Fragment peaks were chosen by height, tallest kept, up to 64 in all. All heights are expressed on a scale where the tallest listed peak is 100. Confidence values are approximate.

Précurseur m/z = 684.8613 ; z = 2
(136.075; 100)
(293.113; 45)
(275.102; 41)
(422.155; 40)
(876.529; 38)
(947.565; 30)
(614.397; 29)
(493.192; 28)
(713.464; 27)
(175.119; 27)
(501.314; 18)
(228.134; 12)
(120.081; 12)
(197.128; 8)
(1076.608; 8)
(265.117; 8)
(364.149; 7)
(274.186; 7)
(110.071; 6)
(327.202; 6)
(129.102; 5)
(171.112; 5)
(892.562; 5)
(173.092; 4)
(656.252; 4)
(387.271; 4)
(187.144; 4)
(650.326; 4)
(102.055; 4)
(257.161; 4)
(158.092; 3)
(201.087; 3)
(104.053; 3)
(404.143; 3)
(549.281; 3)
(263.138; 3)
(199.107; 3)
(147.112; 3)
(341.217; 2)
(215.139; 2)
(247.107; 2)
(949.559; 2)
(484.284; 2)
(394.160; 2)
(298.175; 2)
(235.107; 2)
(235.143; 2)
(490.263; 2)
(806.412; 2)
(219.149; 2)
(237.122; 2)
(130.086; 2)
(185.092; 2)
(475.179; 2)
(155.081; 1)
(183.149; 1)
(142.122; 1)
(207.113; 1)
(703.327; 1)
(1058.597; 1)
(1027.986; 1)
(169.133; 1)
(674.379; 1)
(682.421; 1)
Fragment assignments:
175.119: y_1+
274.186: y_2+
387.271: y_3+
501.314: y_4+
614.397: y_5+
713.464: y_6+
876.529: y_7+
947.565: y_8+
1076.608: y_9+
293.113: b_2+
422.155: b_3+
493.192: b_4+
656.252: b_5+
158.092: y_1-NH3+
257.161: y_2-NH3+
484.284: y_4-NH3+
1058.597: y_9-H2O+
275.102: b_2-H2O+
404.143: b_3-H2O+
475.179: b_4-H2O+
102.055: a_1+
265.117: a_2+
394.160: a_3+
173.092: EA-CO internal
201.087: EA internal
207.113: AY-CO internal
228.134: LN internal
235.107: AY internal
235.143: YV-CO internal
263.138: YV internal
327.202: VLN internal
341.217: LNI internal
364.149: YEA internal
490.263: YVLN internal
136.075: imm(Y)
First choice: (ac)-SYEAYVLNIVR (confidence 0.99)
Calculated mass: 1367.7085 Da; Explained intensity: 85%; Protein match: Sodium/potassium-transporting ATPase subunit beta-1 (ATP1B1, P05026); Residues: 97-107; Species: Homo sapiens; Observed mass: 1367.708 Da; Residues the ladder does not order: S1-Y2

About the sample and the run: The biological material was derived from Homo sapiens. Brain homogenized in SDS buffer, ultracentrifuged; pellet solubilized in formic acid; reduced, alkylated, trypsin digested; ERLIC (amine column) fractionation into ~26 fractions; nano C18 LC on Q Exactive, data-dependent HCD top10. Experimental condition: run type: fraction series; material: post-mortem brain tissue; clinical group: dementia; fraction: ERLIC fraction 04. The proteins were cleaved with trypsin. Fragmentation mode: HCD.